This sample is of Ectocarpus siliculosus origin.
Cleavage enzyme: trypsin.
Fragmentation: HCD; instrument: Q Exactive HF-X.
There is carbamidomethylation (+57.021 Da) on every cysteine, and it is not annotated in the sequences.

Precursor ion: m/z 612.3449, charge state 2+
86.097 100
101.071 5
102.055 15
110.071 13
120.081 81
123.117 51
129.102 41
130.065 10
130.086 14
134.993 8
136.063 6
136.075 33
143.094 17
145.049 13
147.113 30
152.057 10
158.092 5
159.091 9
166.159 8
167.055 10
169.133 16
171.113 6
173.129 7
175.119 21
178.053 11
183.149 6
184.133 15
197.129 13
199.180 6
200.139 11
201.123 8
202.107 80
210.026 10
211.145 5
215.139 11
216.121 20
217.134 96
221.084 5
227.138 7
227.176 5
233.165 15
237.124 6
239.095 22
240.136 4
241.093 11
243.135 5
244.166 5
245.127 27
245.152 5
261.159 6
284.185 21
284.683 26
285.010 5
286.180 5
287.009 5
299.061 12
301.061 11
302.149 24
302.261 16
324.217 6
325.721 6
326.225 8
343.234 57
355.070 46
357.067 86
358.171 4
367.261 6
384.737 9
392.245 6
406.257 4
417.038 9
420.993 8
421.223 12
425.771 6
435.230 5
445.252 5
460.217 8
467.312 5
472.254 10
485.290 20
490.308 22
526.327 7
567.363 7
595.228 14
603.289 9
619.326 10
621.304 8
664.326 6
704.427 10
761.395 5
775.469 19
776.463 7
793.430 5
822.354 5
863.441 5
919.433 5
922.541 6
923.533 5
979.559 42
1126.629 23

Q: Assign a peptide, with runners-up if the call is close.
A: PFGFATIFPVK (prob. 99%)

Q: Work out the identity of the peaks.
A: 147.113 [y1 +K] | 343.234 [y3 +PV] | 704.427 [y6 +TIF] | 775.469 [y7 +A] | 922.541 [y8 +F] | 979.559 [y9 +G] | 1126.629 [y10 +F] | 245.127 [b2 +PF] | 302.149 [b3 +G] | 621.304 [b6 +FAT] | 129.102 [y1-H2O] | 130.086 [y1-NH3] | 603.289 [b6-H2O] | 863.441 [b8-H2O] | 217.134 [a2] | 86.097 [Imm-L/I] | 120.081 [Imm-F]

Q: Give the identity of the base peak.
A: You are looking at Imm-L/I at m/z 86.097, which corresponds to the immonium ion of leucine or isoleucine.